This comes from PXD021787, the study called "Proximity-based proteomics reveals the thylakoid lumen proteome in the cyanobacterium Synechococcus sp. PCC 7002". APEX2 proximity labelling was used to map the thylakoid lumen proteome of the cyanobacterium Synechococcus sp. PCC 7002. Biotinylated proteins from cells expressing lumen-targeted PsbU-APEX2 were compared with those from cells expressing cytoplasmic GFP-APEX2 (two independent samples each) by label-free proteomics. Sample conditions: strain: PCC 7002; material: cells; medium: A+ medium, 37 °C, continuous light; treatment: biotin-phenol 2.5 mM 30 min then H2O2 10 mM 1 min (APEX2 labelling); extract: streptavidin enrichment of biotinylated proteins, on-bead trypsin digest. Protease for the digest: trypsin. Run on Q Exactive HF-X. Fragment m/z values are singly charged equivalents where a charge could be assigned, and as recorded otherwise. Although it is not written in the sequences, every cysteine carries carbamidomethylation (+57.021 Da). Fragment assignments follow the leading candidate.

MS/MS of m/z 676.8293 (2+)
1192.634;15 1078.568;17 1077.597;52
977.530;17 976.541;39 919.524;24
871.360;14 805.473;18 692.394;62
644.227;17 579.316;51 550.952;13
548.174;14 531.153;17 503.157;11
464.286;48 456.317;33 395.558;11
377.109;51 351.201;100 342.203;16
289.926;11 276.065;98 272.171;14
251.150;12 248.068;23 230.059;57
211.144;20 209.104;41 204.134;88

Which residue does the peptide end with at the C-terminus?
Lysine, i.e. K.

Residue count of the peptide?
Peptide length = 12 residues.

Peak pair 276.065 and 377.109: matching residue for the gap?
A residue mass of 101.048, that of threonine (T), matches the observed gap of 101.044.

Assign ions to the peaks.
204.134 -> y2 | 351.201 -> y3 | 464.286 -> y4 | 579.316 -> y5 | 692.394 -> y6 | 805.473 -> y7 | 919.524 -> y8 | 976.541 -> y9 | 1077.597 -> y10 | 1192.634 -> y11 | 276.065 -> b2 | 377.109 -> b3 | 548.174 -> b5 | 531.153 -> b5-NH3 | 644.227 -> b6-NH3 | 871.360 -> b8-H2O | 248.068 -> a2 | 342.203 -> int(ILD)

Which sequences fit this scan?
CDTGNILDIFGK
Confidence: firm, 99%